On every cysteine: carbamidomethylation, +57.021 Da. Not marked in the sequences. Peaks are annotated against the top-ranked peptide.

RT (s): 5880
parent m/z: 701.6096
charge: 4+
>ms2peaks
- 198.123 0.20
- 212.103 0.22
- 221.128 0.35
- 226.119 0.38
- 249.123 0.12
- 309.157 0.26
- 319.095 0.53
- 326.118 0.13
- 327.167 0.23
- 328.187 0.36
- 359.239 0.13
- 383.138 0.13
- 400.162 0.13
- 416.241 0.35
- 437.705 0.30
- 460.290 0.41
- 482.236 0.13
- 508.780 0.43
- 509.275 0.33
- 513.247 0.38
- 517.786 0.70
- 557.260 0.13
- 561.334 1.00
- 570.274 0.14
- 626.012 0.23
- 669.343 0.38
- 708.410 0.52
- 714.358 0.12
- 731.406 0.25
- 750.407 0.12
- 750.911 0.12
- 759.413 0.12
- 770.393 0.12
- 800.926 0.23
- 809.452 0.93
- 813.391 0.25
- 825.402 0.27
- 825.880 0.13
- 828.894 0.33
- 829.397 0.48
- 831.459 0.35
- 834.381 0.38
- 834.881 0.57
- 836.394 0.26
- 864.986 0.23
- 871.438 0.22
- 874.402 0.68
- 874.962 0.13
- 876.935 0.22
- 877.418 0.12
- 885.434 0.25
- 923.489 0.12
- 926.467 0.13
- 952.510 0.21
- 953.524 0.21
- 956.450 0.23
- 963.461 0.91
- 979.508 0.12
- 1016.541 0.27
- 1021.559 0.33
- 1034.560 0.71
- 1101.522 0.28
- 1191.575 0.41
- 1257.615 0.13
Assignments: 198.123 = internal PQ-CO; 212.103 = b2; 221.128 = internal FT-CO; 226.119 = internal PQ; 249.123 = internal FT; 309.157 = internal PQT-H2O; 326.118 = b3-NH3; 327.167 = internal PQT; 359.239 = y3; 383.138 = b4-NH3; 400.162 = b4; 460.290 = y4; 508.780 = y9-H2O++; 509.275 = y9-NH3++; 513.247 = b5; 517.786 = y9++; 561.334 = y5; 570.274 = b6; 669.343 = b7; 708.410 = y6; 750.407 = y13++; 750.911 = y13++ 13C; 770.393 = b8; 800.926 = y14++; 809.452 = y7; 828.894 = b16++; 829.397 = b16++ 13C; 876.935 = b17-NH3++; 885.434 = b17++; 1016.541 = y9-H2O; 1034.560 = y9
Candidate sequences:
1. NPMGIGVTATNFTTHNIPQTFTTAIR (firm, 99%)
Molecular formula: C123H195N35O38S; Calculated mass: 2802.4123 Da; Share of listed intensity explained: 53%; Species: Homo sapiens; Precursor neutral mass: 2802.409 Da; Order not fixed by the main ion series: N1-P2, M3-G4, A9-F12, T14-N16, P18-Q19, A24-R26

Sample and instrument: Taxon: Homo sapiens. Recorded for this sample: strain: U2OS; treatment: hydroxyurea; time: 2 h; extract: His10-SUMO-2 conjugate purification (denaturing). Digest: trypsin. MS2 fragmentation method: HCD.